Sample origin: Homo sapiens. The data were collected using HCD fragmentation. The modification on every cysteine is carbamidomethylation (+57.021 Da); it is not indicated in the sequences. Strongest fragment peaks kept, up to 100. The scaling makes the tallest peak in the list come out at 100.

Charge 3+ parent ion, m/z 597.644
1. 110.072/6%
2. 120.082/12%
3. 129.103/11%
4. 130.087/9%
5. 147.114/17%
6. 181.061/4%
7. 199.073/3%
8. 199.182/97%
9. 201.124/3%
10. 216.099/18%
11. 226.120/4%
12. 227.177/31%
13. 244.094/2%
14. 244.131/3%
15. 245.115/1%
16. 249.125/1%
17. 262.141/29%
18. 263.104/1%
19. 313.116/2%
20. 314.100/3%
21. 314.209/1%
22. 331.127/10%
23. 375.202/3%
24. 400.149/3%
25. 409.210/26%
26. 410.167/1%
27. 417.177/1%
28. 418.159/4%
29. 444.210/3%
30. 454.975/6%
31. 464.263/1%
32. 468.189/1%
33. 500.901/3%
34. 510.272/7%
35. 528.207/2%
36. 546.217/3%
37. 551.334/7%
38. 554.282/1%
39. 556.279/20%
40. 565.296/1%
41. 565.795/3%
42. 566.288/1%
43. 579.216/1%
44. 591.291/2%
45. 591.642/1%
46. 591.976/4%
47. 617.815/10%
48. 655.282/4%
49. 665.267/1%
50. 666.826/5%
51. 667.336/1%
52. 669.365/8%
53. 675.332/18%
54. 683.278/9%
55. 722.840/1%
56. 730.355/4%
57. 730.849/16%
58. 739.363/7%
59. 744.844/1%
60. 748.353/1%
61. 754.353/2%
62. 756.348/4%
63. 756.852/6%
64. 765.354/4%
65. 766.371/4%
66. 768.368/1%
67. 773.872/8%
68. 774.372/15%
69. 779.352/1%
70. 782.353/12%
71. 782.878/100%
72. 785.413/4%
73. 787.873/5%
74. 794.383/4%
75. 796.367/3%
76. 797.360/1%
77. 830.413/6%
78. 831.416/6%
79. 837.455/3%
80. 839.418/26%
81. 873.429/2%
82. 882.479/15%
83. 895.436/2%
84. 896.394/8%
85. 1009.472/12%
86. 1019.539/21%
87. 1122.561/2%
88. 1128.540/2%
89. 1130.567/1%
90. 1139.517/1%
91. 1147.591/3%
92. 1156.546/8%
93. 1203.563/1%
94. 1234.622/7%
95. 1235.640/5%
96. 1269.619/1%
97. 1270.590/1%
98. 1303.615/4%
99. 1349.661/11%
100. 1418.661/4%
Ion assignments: y1 +K 147.114, y2 +D 262.141, y3 +F 409.210, y4 +F 556.279, y5 +L 669.365, y7 +VN 882.479, y8 +H 1019.539, y8²⁺ 510.272, y9 +Q 1147.591, y10 +S 1234.622, y10²⁺ 617.815, y11 +D 1349.661, y11²⁺ 675.332, y12²⁺ +Q 739.363, y13²⁺ +S 782.878, y14²⁺ +L 839.418, b2 +IL 227.177, b3 +S 314.209, b10 1122.561, b11 +L 1235.640, y1-H2O 129.103, y1-NH3 130.087, y2-H2O 244.131, y2-NH3 245.115, y9-NH3 1130.567, y9-H2O²⁺ 565.296, y12-H2O²⁺ 730.355, y12-NH3²⁺ 730.849, y13-H2O²⁺ 773.872, y14-H2O²⁺ 830.413, a2 199.182, prec-H2O³⁺ 591.642, internal LS 201.124, internal SQ 216.099, internal QD 244.094, internal FD 263.104, internal SQD-H2O 313.116, internal SQD 331.127, internal NLF 375.202, internal SQDS 418.159, internal LSQD 444.210, internal HVNL 464.263, internal DSQH 468.189, H immonium 110.072, F immonium 120.082, y13-H2O²⁺ isotope 774.372
Top hit: ILSQDSQHVNLFFDK
Posterior probability: 0.99
PTMs: none
Chemical formula: C81H123N21O25
Calculated monoisotopic mass: 1789.8999 Da
Intensity explained: 76%
Bond coverage: 13 of 14
Protein: Centrosomal protein of 162 kDa (CEP162, Q5TB80)
Position in protein: 394-408
Taxon: Homo sapiens
Precursor neutral mass: 1789.910 Da
Residues whose order the peaks leave open: V9-N10